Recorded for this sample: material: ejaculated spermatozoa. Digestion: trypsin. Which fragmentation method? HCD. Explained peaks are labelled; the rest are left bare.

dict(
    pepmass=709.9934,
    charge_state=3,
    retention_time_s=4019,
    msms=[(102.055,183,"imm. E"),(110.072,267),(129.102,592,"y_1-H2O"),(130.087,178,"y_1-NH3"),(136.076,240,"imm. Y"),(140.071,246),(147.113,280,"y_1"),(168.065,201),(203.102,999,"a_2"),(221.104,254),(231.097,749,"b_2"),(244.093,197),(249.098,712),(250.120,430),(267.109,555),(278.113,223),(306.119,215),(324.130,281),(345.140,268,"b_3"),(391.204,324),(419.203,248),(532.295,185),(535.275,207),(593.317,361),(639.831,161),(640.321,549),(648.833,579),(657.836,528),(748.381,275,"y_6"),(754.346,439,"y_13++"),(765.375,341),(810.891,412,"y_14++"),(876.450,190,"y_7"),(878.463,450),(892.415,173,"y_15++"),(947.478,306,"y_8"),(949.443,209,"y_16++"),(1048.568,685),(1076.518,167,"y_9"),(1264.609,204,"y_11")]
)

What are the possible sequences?
1. TENYINESTEAQSEQKEK [0.99]

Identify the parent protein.
Leucine-rich repeat-containing protein 37A3 (LRRC37A3, O60309), residues 1548 to 1565.